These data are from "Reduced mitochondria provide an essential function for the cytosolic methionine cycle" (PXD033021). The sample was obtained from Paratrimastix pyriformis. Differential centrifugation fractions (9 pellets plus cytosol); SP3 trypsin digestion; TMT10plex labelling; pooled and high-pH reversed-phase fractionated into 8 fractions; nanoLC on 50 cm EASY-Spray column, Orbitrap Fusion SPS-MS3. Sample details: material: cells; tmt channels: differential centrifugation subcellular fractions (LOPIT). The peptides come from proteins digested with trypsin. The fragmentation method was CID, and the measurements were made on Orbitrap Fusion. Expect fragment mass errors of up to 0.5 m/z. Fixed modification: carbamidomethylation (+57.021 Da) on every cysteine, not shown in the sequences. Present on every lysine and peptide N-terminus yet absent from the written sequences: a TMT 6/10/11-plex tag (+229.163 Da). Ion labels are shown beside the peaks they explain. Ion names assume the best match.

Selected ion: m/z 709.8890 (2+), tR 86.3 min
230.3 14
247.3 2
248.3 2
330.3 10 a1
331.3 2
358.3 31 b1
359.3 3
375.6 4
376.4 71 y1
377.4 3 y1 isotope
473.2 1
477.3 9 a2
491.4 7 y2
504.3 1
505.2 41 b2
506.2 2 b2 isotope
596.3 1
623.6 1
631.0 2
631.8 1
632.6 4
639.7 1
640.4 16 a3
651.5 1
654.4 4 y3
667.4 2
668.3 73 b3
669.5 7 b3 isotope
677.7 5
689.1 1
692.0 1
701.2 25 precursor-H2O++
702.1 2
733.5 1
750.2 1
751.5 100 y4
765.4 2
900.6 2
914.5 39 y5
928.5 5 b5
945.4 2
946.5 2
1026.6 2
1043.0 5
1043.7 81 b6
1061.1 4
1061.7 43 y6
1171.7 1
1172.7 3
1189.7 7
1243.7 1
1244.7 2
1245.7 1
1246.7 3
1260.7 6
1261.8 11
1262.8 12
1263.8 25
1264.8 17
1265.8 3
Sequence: QFYPYDK
ID confidence: 99%
Calculated monoisotopic mass: 1417.7647 Da
Mass error: -0.9 ppm
Explained intensity: 78%
Bonds covered: 6 of 6
Protein match: SH3 domain-containing protein (PAPYR_6438, A0ABQ8UF51)